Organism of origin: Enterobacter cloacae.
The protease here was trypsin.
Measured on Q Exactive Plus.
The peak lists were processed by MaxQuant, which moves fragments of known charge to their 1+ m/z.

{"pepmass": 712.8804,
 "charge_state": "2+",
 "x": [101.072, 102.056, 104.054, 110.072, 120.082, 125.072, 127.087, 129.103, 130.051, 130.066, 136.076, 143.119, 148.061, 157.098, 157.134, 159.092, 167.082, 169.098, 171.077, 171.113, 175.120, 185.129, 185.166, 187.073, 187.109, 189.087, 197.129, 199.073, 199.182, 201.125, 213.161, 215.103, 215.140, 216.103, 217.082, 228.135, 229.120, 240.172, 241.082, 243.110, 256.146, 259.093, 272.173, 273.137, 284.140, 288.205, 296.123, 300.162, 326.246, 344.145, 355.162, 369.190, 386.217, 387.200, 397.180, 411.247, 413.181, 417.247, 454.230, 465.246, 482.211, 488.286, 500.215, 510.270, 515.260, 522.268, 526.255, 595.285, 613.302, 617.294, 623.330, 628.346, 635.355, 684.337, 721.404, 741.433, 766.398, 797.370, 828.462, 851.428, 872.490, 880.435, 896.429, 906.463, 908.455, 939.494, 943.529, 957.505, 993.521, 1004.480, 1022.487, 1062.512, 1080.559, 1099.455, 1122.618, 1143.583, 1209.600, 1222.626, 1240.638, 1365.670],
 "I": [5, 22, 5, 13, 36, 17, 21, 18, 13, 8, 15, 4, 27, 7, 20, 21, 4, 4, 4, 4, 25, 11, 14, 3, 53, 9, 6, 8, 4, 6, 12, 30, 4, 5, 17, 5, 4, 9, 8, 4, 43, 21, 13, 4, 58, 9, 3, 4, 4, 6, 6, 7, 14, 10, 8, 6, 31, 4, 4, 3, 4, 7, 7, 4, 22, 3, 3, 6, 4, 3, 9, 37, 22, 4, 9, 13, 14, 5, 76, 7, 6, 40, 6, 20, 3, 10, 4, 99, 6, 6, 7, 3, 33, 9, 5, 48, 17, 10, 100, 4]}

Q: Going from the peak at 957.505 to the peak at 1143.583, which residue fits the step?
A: The observed gap, 186.078, agrees with the residue mass of tryptophan (W), 186.079.

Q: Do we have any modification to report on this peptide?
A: No, none.

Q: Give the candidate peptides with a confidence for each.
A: ALPWESLLENPR
Probability correct: 99%

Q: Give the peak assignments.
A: 175.120: y1, 272.173: y2, 386.217: y3, 515.260: y4, 628.346: y5, 741.433: y6, 828.462: y7, 957.505: y8, 1143.583: y9, 1240.638: y10, 185.129: b2, 684.337: b6, 369.190: y3-NH3, 939.494: y8-H2O, 1222.626: y10-H2O, 157.134: a2, 413.181: int. PWE, 454.230: int. LENP, 500.215: int. PWES, 613.302: int. PWESL, 102.056: imm. E, 159.092: imm. W

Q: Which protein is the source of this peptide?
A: HTH-type transcriptional regulator MalT (malT, A0A156ZUZ5), residues 399 to 410; the same sequence is also encoded elsewhere (other genes: 1).

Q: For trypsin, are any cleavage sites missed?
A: No missed sites.

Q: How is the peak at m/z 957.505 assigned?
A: What appears at m/z 957.505 is y8, namely the last 8 residues (ESLLENPR), charge 1+.

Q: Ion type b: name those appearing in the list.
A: b2 and b6.